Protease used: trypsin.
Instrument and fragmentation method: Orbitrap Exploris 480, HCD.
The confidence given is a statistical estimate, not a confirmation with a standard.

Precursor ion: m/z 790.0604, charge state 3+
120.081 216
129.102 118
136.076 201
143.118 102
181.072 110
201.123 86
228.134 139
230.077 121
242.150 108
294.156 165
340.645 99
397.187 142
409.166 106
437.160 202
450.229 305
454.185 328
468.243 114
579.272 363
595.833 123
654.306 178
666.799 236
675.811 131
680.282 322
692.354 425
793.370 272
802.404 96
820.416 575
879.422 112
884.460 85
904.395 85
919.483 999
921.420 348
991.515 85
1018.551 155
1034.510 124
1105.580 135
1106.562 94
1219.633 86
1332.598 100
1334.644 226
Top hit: (+43.01)-HLC(+57.02)PELQIDNSVVQLETRSS (prob. 80%)
Peak annotations:
120.081 216 ?
129.102 118 ?
136.076 201 ?
143.118 102 ?
181.072 110 b1
201.123 86 ?
228.134 139 internal VQ
230.077 121 internal DN
242.150 108 internal LQ
294.156 165 b2
340.645 99 b5^2+
397.187 142 b6^2+
409.166 106 ?
437.160 202 ?
450.229 305 y4
454.185 328 b3
468.243 114 internal PELQ
579.272 363 y5
595.833 123 ?
654.306 178 ?
666.799 236 b11-H2O^2+
675.811 131 b11^2+
680.282 322 b5
692.354 425 y6
793.370 272 b6
802.404 96 y7-H2O
820.416 575 y7
879.422 112 ?
884.460 85 ?
904.395 85 b7-NH3
919.483 999 y8
921.420 348 b7
991.515 85 ?
1018.551 155 y9
1034.510 124 b8
1105.580 135 y10
1106.562 94 ?
1219.633 86 y11
1332.598 100 b11-H2O
1334.644 226 y12